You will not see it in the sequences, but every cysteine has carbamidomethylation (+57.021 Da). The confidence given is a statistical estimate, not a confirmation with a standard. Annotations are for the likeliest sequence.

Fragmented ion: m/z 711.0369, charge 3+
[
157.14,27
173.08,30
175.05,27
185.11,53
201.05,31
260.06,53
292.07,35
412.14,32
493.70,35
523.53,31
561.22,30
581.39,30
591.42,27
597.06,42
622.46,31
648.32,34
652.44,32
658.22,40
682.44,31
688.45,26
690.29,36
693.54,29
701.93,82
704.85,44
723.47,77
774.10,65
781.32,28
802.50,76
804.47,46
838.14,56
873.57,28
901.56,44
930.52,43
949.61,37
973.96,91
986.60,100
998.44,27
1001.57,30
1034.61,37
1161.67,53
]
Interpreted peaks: 723.47: y6; 774.10: y14++; 802.50: y15++; 838.14: y16++; 873.57: y17++; 930.52: y19++; 704.85: b16++; 652.44: b15-H2O++; 157.14: a2; 185.11: y1 or b2; 682.44: b9 or y21+++; 973.96: y20++ or b21++
Rank 1: SPSGGAAGPLLTPSQSLDGSR(+10)R(+10) [highly likely]
Mods: a heavy SILAC label on R21 and a heavy SILAC label on R22
Formula: C75[13C]12H147N21[15N]8O32
Theoretical neutral mass: 2130.0932 Da
Precursor error: -2.0 ppm
Explained intensity: 36%
Bond coverage: 6 of 21
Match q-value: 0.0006
Source protein: BTB/POZ domain-containing protein KCTD12 (KCTD12, Q96CX2)
Position in protein: 185-206

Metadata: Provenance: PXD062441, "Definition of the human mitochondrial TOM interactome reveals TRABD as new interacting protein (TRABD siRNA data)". Source species: Homo sapiens. Digestion enzyme: trypsin. Fragmentation: HCD; instrument: Orbitrap Ascend. Fragment masses are of low resolution, good to about 0.5 m/z.